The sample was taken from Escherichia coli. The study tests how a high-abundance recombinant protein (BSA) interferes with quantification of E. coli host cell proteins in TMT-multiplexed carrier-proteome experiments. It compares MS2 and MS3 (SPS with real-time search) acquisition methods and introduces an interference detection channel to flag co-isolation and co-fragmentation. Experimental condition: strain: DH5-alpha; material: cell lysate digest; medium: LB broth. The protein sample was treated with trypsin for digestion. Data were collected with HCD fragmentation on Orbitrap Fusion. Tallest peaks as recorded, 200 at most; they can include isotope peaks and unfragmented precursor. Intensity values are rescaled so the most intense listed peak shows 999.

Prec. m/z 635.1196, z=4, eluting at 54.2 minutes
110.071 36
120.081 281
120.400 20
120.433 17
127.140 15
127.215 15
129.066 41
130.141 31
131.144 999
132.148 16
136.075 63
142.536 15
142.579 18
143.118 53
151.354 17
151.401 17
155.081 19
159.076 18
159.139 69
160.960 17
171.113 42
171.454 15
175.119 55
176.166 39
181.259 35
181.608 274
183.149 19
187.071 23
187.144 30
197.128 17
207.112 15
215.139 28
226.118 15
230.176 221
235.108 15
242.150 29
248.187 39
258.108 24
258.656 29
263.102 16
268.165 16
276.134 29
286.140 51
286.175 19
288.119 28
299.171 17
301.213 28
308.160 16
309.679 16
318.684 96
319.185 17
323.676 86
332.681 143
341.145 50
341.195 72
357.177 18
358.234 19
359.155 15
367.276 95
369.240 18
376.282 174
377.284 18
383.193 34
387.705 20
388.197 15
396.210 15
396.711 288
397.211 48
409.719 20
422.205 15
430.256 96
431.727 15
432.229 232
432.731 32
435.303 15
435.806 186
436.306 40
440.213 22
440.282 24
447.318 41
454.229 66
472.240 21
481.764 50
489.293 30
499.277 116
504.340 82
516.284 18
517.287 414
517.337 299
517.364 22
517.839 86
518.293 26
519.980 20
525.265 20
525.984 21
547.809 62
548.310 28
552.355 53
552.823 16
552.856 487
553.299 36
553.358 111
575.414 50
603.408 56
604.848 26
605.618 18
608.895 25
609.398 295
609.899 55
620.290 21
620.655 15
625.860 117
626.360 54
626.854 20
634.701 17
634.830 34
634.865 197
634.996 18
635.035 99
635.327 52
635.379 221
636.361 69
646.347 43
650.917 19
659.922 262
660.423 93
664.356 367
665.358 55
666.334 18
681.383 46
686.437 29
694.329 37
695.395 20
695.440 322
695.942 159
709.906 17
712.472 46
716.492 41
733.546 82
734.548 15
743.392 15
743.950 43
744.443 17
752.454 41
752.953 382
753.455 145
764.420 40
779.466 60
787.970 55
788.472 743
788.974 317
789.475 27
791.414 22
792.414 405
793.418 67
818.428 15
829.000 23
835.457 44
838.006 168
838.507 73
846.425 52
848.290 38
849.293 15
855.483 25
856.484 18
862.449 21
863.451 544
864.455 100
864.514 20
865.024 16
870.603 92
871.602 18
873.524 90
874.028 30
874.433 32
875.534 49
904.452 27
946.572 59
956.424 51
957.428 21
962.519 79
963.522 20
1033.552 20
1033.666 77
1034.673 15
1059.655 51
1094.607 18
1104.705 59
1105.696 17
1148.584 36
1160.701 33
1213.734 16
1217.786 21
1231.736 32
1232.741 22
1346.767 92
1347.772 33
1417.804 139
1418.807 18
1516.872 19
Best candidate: [+229.1629]-AESFQAVADATLAYHK[+229.1629]K[+229.1629]
Estimated confidence: near certain, 99%
Mods: a TMT 6/10/11-plex tag on the N-terminus, a TMT 6/10/11-plex tag on K16 and a TMT 6/10/11-plex tag on K17; Calculated monoisotopic mass: 2536.4258 Da; Intensity explained: 64%; Cleavages seen: 16 of 16; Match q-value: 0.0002; Protein match: ADP-L-glycero-D-manno-heptose-6-epimerase (hldD, P67911); Residues: 240-256; Organism: Escherichia coli; Observed mass: 2536.449 Da; Order taken from the database: none
Peak assignments: imm H 110.071, imm F 120.081, tag reporter 127.140, tag reporter 130.141, tag reporter 131.144, tag reporter M+1 132.148, imm Y 136.075, int AV-CO 143.118, int AD-CO 159.076, int AV 171.113, int AD 187.071, int SF-CO 207.112, int SF 235.108, b1 301.213, y2++ 367.276, y1 376.282, y1 M+1 377.284, b2 430.256, y3++ 435.806, y3++ M+1 436.306, y7+++ 440.282, a3 489.293, b3-H2O 499.277, b3 517.287, y4++ 517.337, y4++ M+1 517.839, y10+++ 525.984, y5++ 552.856, y5++ M+1 553.358, y6++ 609.398, y6++ M+1 609.899, a4 636.361, b4-H2O 646.347, y7-H2O++ 650.917, y7++ 659.922, y7++ M+1 660.423, b4 664.356, b4 M+1 665.358, y8-H2O++ 686.437, y8++ 695.440, y8++ M+1 695.942, y2 733.546, y2 M+1 734.548, y9-H2O++ 743.950, y9-NH3++ 744.443, y9++ 752.953, y9++ M+1 753.455, a5 764.420, y10-H2O++ 779.466, y10++ 788.472, y10++ M+1 788.974, y10++ M+2 789.475, b5 792.414, b5 M+1 793.418, y11-H2O++ 829.000, a6 835.457, y11++ 838.006, y11++ M+1 838.507, b6-NH3 846.425, b6 863.451, b6 M+1 864.455, y12-H2O++ 864.514, y12-H2O++ M+1 865.024, y3 870.603, y3 M+1 871.602, y12++ 873.524, y12++ M+1 874.028, b7 962.519, b7 M+1 963.522, b8 1033.552, y4 1033.666, y4 M+1 1034.673, y5 1104.705, b9 1148.584, y6 1217.786